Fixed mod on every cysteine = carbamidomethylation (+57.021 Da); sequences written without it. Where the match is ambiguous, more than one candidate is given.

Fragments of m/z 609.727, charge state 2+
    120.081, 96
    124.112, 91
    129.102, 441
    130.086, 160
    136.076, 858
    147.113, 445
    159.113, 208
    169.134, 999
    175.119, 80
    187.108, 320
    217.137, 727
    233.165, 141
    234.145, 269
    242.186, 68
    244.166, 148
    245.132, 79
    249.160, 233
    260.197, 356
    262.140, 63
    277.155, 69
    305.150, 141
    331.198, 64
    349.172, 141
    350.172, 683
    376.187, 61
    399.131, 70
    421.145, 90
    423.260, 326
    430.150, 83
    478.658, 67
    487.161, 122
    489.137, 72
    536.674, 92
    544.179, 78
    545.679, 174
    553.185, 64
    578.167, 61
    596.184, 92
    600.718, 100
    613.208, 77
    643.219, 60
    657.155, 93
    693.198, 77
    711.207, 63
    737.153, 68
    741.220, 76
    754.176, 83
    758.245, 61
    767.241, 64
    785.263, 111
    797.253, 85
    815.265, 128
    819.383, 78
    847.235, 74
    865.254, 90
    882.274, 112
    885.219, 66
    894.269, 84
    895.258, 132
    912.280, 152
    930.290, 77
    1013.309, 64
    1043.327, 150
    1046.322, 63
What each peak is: y(1)+ +K = 147.113, y(2)+ +S = 234.145, y(3)+ +P = 331.198, y(6)+ +D(+37.95)NC = 758.245, y(7)++ +T = 430.150, y(9)++ +MD = 553.185, b(2)+ +IM = 245.132, y(1)-H2O+ = 129.102, y(1)-NH3+ = 130.086, y(6)-NH3+ = 741.220, y(7)-H2O++ = 421.145, y(8)-H2O++ = 478.658, y(9)-H2O++ = 544.179, a(2)+ = 217.137, prec-H2O++ = 600.718
Top hit: IMDTDNCPSK plus a calcium ion in place of two protons (+37.947 Da), site not determined
Confidence: good
Runners-up: -
Protein: Probasin (Pbsn, O08976)
Residues: 162-171
Species: Mus musculus

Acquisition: The sample was obtained from Mus musculus. Recorded for this sample: material: prostate; treatment: untreated; time: 8 weeks. Proteolytic enzyme: trypsin. The peptide ions were fragmented by HCD; the mass spectrometer was Q Exactive.